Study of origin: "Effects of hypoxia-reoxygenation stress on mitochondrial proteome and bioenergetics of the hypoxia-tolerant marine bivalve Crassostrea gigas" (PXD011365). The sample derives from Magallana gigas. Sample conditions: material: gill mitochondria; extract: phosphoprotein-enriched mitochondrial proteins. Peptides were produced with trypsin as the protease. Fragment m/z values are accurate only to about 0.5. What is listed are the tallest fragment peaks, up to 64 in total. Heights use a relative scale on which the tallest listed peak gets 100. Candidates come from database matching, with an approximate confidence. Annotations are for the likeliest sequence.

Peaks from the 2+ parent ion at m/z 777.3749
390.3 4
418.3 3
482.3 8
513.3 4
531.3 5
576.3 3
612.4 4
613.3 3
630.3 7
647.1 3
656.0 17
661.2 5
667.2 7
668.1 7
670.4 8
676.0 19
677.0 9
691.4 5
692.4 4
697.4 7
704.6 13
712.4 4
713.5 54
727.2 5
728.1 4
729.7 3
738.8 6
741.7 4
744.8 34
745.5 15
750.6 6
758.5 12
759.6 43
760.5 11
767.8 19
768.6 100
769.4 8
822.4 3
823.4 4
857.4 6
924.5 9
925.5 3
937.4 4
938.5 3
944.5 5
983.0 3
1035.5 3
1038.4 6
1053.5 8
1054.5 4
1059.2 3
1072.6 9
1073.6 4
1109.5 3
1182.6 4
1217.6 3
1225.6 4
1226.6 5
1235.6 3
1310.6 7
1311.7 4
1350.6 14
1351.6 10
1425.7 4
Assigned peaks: 482.3: y4, 697.4: y6 +SK, 924.5: y8 +NL, 1053.5: y9 +E, 1182.6: y10 +E, 1310.6: y12 +GA, 656.0: y12++, 1425.7: y13 +D, 713.5: y13++, 630.3: b6, 857.4: b8 +NL, 944.5: b9 +S, 1072.6: b10 +K, 1350.6: b12 +YD, 676.0: b12++, 1035.5: y9-H2O, 612.4: b6-H2O, 727.2: b7-NH3, 1217.6: b11-H2O, 704.6: b13++ or y13-H2O++, 768.6: precursor-H2O++, 925.5: y8 iso1, 1073.6: b10 iso1, 1311.7: y12 iso1, 1351.6: b12 iso1
ID: KDGAEENLSKYDGK
Probability: 0.99
Next best: none close
Mods: none | Calculated mass: 1552.7369 Da | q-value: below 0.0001 | Observed mass: 1552.735 Da